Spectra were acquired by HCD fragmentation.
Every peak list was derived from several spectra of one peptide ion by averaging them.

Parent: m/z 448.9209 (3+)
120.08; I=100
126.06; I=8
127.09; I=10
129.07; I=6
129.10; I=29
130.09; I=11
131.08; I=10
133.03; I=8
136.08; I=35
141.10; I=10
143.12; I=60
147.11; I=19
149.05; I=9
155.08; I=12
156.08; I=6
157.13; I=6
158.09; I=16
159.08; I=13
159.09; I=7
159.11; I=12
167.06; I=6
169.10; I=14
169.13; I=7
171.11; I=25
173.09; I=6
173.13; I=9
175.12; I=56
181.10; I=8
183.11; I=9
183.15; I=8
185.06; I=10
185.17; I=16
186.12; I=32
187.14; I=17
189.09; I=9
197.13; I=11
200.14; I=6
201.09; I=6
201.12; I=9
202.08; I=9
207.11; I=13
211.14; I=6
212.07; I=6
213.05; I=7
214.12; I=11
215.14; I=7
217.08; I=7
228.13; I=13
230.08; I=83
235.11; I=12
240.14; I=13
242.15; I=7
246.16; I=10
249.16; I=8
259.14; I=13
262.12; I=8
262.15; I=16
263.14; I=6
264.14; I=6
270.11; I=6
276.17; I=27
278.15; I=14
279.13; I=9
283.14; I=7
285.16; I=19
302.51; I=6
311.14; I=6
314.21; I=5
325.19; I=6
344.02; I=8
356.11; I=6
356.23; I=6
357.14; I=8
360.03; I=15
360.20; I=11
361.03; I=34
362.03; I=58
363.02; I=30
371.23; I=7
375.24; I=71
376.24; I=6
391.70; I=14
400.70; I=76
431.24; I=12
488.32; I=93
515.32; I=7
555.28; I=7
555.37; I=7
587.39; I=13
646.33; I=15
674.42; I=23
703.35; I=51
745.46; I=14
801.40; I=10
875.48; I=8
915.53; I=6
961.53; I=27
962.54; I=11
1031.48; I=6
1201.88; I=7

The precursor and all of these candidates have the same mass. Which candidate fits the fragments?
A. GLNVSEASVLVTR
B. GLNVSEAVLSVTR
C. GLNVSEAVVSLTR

It is A, GLNVSEASVLVTR. b and y ion matches: 10 for A, 8 for B and 7 for C.

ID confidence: 99%
Ion assignments: 143.12 is a2+, 158.09 is y1-NH3+, 171.11 is b2+, 175.12 is y1+, 259.14 is y2-NH3+, 276.17 is y2+, 285.16 is b3+, 314.21 is int(LVT), 371.23 is int(ASVL), 375.24 is y3+, 376.24 is y3+ iso1, 488.32 is y4+, 587.39 is y5+, 674.42 is y6+, 745.46 is y7+, 961.53 is y9+, 962.54 is y9+ iso1